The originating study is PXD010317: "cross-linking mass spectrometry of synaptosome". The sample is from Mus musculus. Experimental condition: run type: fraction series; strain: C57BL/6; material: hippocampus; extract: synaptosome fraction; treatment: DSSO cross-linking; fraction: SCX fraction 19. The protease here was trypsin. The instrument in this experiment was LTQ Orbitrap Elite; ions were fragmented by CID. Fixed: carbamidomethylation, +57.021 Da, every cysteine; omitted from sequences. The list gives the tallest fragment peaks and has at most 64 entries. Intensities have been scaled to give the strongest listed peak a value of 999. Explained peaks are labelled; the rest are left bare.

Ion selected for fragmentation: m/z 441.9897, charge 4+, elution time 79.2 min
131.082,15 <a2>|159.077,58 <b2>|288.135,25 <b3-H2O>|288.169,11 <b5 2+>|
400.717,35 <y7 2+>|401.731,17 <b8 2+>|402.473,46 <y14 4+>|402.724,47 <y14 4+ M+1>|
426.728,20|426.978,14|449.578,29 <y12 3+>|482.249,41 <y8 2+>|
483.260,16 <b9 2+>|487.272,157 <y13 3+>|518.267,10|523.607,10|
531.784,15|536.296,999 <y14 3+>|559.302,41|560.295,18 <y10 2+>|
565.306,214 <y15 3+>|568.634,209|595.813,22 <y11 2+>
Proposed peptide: ASFLRAGVYPERVGDK
Conf.: confident, 99%
Modifications: none
Molecular formula: C79H125N23O23
Monoisotopic mass: 1763.9319 Da
Precursor error: -1.2 ppm
Intensity explained: 85%
Bonds covered: 8 of 15
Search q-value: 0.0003
From protein: Dynamin-1 (Dnm1, P39053)
Position in protein: 618-633
Residues whose order the peaks leave open: G7-V8, P10-K16